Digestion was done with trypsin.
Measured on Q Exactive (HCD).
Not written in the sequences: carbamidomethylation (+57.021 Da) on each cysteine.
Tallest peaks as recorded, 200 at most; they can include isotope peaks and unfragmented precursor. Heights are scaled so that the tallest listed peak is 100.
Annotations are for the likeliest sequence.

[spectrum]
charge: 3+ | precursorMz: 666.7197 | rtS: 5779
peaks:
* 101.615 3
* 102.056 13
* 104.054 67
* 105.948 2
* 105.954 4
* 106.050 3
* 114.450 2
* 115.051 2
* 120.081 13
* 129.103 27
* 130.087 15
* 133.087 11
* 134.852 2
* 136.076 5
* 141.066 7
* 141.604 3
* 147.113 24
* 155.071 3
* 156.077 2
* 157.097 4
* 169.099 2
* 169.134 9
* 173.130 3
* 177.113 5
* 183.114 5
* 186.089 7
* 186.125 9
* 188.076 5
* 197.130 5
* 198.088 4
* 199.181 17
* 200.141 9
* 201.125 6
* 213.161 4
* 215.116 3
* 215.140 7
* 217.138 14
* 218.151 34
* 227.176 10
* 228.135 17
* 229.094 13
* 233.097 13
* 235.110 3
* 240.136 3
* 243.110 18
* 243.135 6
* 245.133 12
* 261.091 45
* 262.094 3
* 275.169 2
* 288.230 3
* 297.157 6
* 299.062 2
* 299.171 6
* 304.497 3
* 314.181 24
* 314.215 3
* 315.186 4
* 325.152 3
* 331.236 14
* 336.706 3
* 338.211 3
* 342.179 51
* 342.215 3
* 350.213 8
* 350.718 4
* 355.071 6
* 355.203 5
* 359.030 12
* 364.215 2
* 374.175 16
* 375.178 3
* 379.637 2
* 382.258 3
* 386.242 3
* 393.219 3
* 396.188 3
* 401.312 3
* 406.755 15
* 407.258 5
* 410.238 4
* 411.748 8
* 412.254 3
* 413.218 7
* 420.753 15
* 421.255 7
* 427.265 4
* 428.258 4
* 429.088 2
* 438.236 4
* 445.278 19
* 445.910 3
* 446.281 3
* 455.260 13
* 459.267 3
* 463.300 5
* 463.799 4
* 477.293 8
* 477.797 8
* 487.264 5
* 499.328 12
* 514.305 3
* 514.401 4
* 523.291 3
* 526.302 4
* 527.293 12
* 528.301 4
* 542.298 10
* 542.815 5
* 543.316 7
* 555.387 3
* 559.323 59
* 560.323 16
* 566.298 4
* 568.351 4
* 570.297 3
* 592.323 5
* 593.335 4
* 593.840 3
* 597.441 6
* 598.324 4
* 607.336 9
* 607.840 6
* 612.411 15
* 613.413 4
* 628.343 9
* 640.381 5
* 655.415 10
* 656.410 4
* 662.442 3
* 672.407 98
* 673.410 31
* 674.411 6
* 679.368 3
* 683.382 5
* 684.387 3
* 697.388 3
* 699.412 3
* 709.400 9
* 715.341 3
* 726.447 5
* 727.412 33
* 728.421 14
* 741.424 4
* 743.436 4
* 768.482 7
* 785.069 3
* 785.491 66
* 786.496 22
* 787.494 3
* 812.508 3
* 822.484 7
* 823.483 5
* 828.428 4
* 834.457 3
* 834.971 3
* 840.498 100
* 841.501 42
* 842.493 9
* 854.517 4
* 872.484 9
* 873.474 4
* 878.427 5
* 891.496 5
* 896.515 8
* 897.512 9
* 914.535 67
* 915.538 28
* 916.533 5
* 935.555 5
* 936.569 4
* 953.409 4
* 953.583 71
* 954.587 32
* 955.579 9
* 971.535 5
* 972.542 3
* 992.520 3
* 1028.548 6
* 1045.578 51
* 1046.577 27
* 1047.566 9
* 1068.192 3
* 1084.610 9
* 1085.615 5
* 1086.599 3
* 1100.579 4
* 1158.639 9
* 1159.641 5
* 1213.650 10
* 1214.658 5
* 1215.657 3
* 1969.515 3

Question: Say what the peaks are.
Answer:
147.113 y1+
218.151 y2+
331.236 y3+
445.278 y4+
559.323 y5+
672.407 y6+
336.706 y6++
785.491 y7+
914.535 y8+
1045.578 y9+
523.291 y9++
115.051 b2+
186.089 b3+
243.110 b4+
342.179 b5+
527.293 b7+
628.343 b8+
727.412 b9+
840.498 b10+
420.753 b10++
953.583 b11+
477.293 b11++
542.815 b12++
607.336 b13++
834.457 b17++
129.103 y1-H2O+
130.087 y1-NH3+
200.141 y2-H2O+
201.125 y2-NH3+
427.265 y4-H2O+
542.298 y5-NH3+
897.512 y8-NH3+
1028.548 y9-NH3+
709.400 b9-H2O+
355.203 b9-H2O++
822.484 b10-H2O+
411.748 b10-H2O++
215.116 a4+
314.181 a5+
812.508 a10+
157.097 int. GV
186.125 int. GK
199.181 int. LI-CO
213.161 int. VL
215.140 int. EL-CO
217.138 int. IM-CO
227.176 int. LI
228.135 int. IN
229.094 int. NN
233.097 int. ME-CO
243.135 int. EL
245.133 int. IM
261.091 int. ME
299.171 int. NIA
342.215 int. GVGK
374.175 int. IME
386.242 int. VGKT
413.218 int. NNIA
455.260 int. LINN
487.264 int. LIME
102.056 imm. E
104.054 imm. M
262.094 int. ME iso1
315.186 a5+ iso1
375.178 int. IME iso1
412.254 b10-H2O++ iso1
421.255 b10++ iso1
446.281 y4+ iso1
477.797 b11++ iso1
528.301 b7+ iso1
560.323 y5+ iso1
607.840 b13++ iso1
673.410 y6+ iso1
674.411 y6+ iso2
728.421 b9+ iso1
786.496 y7+ iso1
787.494 y7+ iso2
823.483 b10-H2O+ iso1
841.501 b10+ iso1
915.538 y8+ iso1
954.587 b11+ iso1
1046.577 y9+ iso1

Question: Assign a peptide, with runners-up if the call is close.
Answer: GGAGVGKTVLIMELINNIAK, high, 99%

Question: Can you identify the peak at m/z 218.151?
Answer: The identity of the m/z 218.151 peak is y2+: the last 2 residues (AK), charge 1+.

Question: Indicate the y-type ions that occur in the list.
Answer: y1, y2, y3, y4, y5, y6, y7, y8 and y9.

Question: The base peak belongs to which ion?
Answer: The peak at m/z 840.498 comes from b10+, that is, the first 10 residues (GGAGVGKTVL), charge 1+.